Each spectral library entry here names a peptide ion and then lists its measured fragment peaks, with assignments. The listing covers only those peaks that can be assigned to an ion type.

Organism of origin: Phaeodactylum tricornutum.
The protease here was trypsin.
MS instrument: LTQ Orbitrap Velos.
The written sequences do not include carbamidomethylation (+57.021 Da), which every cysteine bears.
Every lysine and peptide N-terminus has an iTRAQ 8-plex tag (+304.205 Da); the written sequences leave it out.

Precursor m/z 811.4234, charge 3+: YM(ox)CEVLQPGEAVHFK
1188.665: 100 = y8+; 598.384: 78 = y2+; 735.442: 77 = y3+; 594.836: 70 = y8++;
451.315: 64 = y1+; 1003.447: 61 = b5+; 368.225: 56 = y3++; 1244.591: 53 = b7+;
1116.534: 40 = b6+; 904.378: 36 = b4+; 355.161: 31 = int PGEA; 110.071: 31 = H immonium;
468.271: 30 = b1+; 284.124: 29 = int PGE; 1180.595: 23 = b7-CH4SO+; 101.071: 22 = Q immonium;
305.211: 21 = cleaved tag; 790.084: 19 = parent-CH4SO+++; 1052.535: 19 = b6-CH4SO+; 834.511: 18 = y4+;
939.454: 17 = b5-CH4SO+; 615.308: 16 = b2+; 905.547: 16 = y5+; 502.230: 12 = int CEVL;
650.355: 12 = y9-NH3++; 453.280: 12 = y5++; 1091.615: 12 = y7+; 417.757: 11 = y4++;
242.150: 10 = int LQ; 440.279: 10 = a1+; 155.081: 10 = int PG; 775.341: 9 = b3+;
805.753: 9 = parent-NH3+++; 454.230: 8 = int PGEAV; 649.865: 8 = y9-H2O++; 975.452: 8 = a5+;
1216.589: 7 = a7+; 1429.804: 7 = y10+; 102.055: 6 = E immonium; 536.183: 6 = int M(ox)CEV;
285.135: 5 = int HF; 1034.597: 5 = y6+; 136.076: 5 = Y immonium
Conf.: 99%

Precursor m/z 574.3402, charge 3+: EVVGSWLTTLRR
159.092: 100 = W immonium; 175.119: 87 = y1+; 434.252: 68 = b1+; 533.320: 64 = b2+;
776.441: 54 = b5+; 629.373: 54 = y5-NH3+; 644.380: 46 = y11++; 646.398: 37 = y5+;
742.458: 36 = y6-NH3+; 568.335: 30 = parent-H2O+++; 758.432: 26 = b5-H2O+; 1072.590: 24 = y9-NH3+;
689.410: 24 = b4+; 594.847: 23 = y10++; 632.387: 22 = b3+; 773.950: 21 = b11++;
962.526: 20 = b6+; 759.494: 16 = y6+; 112.087: 14 = R-NH3 immonium; 545.303: 14 = y9++;
528.324: 14 = y4-NH3+; 323.704: 12 = y5++; 157.097: 11 = int VG; 380.247: 10 = y6++;
928.537: 10 = y7-NH3+; 1015.564: 9 = y8-NH3+; 1032.578: 9 = y8+; 1089.633: 8 = y9+;
273.178: 8 = y4++; 102.055: 8 = E immonium; 505.326: 7 = a2+; 1171.676: 7 = y10-NH3+;
748.452: 7 = a5+; 944.512: 7 = b6-H2O+; 473.291: 7 = y7++; 472.290: 6 = int TTLR;
945.559: 6 = y7+; 331.223: 5 = y2+
Conf.: 99%

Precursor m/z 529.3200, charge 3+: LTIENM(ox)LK
451.315: 100 = y1+; 519.341: 47 = b2+; 564.398: 47 = y2+; 761.469: 35 = b4+;
875.510: 33 = b5+; 418.293: 33 = b1+; 632.425: 30 = b3+; 501.331: 30 = b2-H2O+;
507.985: 21 = parent-CH4SO+++; 102.055: 11 = E immonium; 614.415: 9 = b3-H2O+; 262.085: 8 = int NM(ox);
1022.546: 7 = b6+; 711.434: 6 = y3+; 226.082: 6 = int EN-H2O; 825.477: 5 = y4+;
187.144: 5 = int TI-CO; 324.220: 5 = y3-CH4SO++; 244.092: 4 = int EN; 857.506: 4 = b5-H2O+;
373.117: 4 = int ENM(ox)-H2O; 604.430: 4 = a3+; 733.472: 3 = a4+; 647.439: 3 = y3-CH4SO+;
391.128: 3 = int ENM(ox); 356.221: 3 = y3++; 243.133: 3 = int IE; 890.519: 3 = y5-CH4SO+;
215.138: 3 = int TI; 858.492: 2 = b5-NH3+; 357.176: 2 = int IEN; 390.300: 2 = a1+;
937.499: 2 = y5-NH3+; 491.348: 2 = a2+; 282.700: 2 = y2++; 954.520: 2 = y5+;
847.509: 2 = a5+; 743.459: 2 = b4-H2O+
Conf.: 99%

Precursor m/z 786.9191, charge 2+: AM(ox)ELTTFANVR
376.247: 100 = b1+; 175.119: 93 = y1+; 1133.596: 70 = y10-CH4SO+; 754.920: 49 = parent-CH4SO++;
921.516: 43 = y8+; 1050.558: 43 = y9+; 707.383: 38 = y6+; 808.433: 37 = y7+;
305.210: 33 = cleaved tag; 606.336: 27 = y5+; 371.204: 24 = y3-NH3+; 588.325: 23 = b3-CH4SO+;
652.327: 15 = b3+; 158.092: 14 = y1-NH3+; 348.251: 14 = a1+; 1032.547: 12 = y9-H2O+;
701.411: 11 = b4-CH4SO+; 257.162: 11 = y2-NH3+; 274.187: 11 = y2+; 523.279: 11 = b2+;
690.359: 9 = y6-NH3+; 112.087: 9 = R-NH3 immonium; 388.225: 8 = y3+; 765.406: 7 = b4+;
903.513: 7 = y8-H2O+; 866.464: 6 = b5+; 949.490: 6 = b6-H2O+; 285.156: 6 = int ANV;
333.154: 5 = int FAN
Conf.: 99%